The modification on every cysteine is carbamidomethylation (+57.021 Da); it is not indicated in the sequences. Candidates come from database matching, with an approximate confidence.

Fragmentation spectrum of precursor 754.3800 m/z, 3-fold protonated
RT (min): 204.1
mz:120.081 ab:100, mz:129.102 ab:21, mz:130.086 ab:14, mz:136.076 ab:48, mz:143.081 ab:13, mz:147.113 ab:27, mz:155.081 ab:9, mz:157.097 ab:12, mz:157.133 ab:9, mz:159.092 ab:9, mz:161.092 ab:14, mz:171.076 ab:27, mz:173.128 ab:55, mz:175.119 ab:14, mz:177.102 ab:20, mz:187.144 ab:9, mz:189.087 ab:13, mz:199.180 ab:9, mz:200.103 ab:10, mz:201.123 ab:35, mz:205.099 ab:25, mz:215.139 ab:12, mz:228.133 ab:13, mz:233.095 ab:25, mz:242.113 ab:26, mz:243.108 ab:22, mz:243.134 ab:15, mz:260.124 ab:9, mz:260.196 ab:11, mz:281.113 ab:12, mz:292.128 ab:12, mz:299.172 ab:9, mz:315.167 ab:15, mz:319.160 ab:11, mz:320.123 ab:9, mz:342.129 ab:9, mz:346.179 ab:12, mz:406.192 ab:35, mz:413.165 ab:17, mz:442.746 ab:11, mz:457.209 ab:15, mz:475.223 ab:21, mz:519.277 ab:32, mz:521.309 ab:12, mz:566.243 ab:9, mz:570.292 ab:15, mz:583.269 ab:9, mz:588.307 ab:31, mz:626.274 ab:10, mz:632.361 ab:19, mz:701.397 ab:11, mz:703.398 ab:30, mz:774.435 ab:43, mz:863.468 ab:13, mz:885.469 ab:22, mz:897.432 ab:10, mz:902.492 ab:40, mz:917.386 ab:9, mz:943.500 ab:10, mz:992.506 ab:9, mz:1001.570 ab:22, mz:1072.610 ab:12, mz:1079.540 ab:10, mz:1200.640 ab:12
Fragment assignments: y(1)-H2O at 129.102; y(1)-NH3 at 130.086; imm Y at 136.076; int. AA at 143.081; y(1) at 147.113; a(2) at 173.128; int. QA at 200.103; b(2) at 201.123; int. IN at 228.133; int. AYG at 292.128; int. AVQ at 299.172; b(3) at 315.167; y(3) at 319.160; int. PDE at 342.129; y(4) at 406.192; int. PDEA at 413.165; y(9)-H2O^2 at 442.746; y(5) at 519.277; int. PDEAVA at 583.269; y(6) at 632.361; y(7) at 703.398; y(8) at 774.435; y(9)-NH3 at 885.469; b(9) at 897.432; y(9) at 902.492; y(10) at 1001.570
Possible sequences:
* SINPDEAVAYGAAVQAAILSGDK isolated at M+1 - good, 90%
Explained intensity: 48% | Bond coverage: 12 of 22 | From protein: Heat shock cognate 71 kDa protein (HSPA8, P11142) | Position in protein: 362-384 | Species: Homo sapiens | Stretches of unproven order: S1-I2, P4-A9, Y10-A13, G21-D22

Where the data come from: Source species: Homo sapiens. Sample details: run type: fraction series; strain: HEK293; material: cells; dose: 250 µg peptide; fraction: 02. Protease used: trypsin. Note that fragmentation was by HCD.